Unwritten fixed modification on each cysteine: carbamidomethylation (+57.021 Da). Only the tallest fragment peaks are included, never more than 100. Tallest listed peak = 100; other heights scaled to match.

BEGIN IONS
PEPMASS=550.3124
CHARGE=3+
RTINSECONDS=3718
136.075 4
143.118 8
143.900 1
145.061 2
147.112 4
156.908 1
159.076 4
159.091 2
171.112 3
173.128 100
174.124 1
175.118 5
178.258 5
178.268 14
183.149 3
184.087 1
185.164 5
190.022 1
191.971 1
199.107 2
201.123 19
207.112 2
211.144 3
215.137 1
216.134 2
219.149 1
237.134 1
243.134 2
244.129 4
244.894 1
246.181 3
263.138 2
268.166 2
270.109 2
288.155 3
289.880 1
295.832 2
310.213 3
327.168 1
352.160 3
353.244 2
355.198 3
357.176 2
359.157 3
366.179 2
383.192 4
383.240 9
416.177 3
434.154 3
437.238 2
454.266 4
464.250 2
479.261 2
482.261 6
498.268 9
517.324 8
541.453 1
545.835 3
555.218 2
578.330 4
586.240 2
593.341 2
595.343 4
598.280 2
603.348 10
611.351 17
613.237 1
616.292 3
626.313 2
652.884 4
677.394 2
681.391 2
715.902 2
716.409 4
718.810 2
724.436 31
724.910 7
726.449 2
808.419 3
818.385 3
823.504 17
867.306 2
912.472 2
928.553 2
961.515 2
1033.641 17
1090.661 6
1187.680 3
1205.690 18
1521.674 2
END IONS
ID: TVSGVN[Deamidated]GPLVILDHVK, 99%
Modifications: deamidation on N6; Precursor mass error: -2.5 ppm; Explained intensity: 71%; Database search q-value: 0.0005; Protein match: V-type proton ATPase subunit B, brain isoform (ATP6V1B2, A0A096MY74); Position in protein: 170-185; Neutral mass: 1647.915 Da
Labelled peaks: SG internal = 145.061 | y1 = 147.112 | a2 = 173.128 | PL-CO internal = 183.149 | b2 = 201.123 | PL internal = 211.144 | HV internal = 237.134 | VSG internal = 244.129 | y2 = 246.181 | GPL internal = 268.166 | N[Deamidated]GP internal = 270.109 | b3 = 288.155 | PLV internal = 310.213 | b4-H2O = 327.168 | DHV internal = 352.160 | SGVN[Deamidated] internal = 359.157 | LDH internal = 366.179 | N[Deamidated]GPL internal = 383.192 | y3 = 383.240 | ILDH internal = 479.261 | y4 = 498.268 | y9++ = 517.324 | y10++ = 545.835 | y5-H2O = 593.341 | b7-H2O = 598.280 | y11++ = 603.348 | y5 = 611.351 | b7 = 616.292 | y12++ = 652.884 | y13++ = 681.391 | y14-H2O++ = 715.902 | y6 = 724.436 | y14++ = 724.910 | b9-H2O = 808.419 | y7 = 823.504 | y9 = 1033.641 | y10 = 1090.661 | y11-H2O = 1187.680 | y11 = 1205.690

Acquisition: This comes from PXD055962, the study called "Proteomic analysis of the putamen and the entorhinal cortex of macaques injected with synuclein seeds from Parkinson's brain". Peptides were generated by digestion with trypsin. Acquisition details: instrument Orbitrap Fusion Lumos, fragmentation HCD.